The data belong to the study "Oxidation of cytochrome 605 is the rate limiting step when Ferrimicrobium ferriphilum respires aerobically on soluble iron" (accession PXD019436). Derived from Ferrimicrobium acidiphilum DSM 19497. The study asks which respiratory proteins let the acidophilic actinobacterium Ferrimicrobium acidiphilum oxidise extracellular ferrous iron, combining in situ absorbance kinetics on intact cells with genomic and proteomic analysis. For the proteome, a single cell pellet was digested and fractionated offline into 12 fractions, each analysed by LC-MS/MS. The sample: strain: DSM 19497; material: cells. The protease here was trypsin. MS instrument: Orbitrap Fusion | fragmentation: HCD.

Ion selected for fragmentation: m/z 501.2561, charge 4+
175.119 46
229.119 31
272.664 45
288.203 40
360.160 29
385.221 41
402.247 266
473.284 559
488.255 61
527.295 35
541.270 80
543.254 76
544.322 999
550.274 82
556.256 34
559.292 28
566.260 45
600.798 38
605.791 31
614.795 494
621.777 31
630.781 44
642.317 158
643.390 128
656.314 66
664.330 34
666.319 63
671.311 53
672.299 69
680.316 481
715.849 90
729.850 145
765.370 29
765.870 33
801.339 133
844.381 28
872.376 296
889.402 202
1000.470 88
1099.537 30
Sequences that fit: {"VRDGDEEAKVEMVAANLR": "confident, 99%"}
Modified residues: none
Molecular formula: C82H140N26O30S
Calculated mass: 2000.9949 Da
Precursor error: +0.2 ppm
Bonds covered: 13 of 17
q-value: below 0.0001
Organism: Ferrimicrobium acidiphilum
Order taken from the database: V1-D5
Matched peaks: [(544.32, "y5"), (473.28, "y4"), (614.80, "b11²⁺"), (680.32, "b12²⁺"), (872.38, "b8"), (402.25, "y3"), (729.85, "b13²⁺"), (801.34, "b7"), (643.39, "y6"), (1000.47, "b9"), (550.27, "b10²⁺"), (541.27, "b10-H2O²⁺"), (543.25, "b5"), (672.30, "b6"), (488.26, "KVEM internal"), (671.31, "b12-H2O²⁺"), (175.12, "y1"), (272.66, "y5²⁺"), (385.22, "y3-NH3"), (288.20, "y2"), (527.30, "y5-NH3"), (765.87, "b14²⁺ isotope"), (605.79, "b11-H2O²⁺"), (229.12, "VE internal"), (1099.54, "b10"), (765.37, "b14²⁺"), (360.16, "VEM internal"), (844.38, "a8")]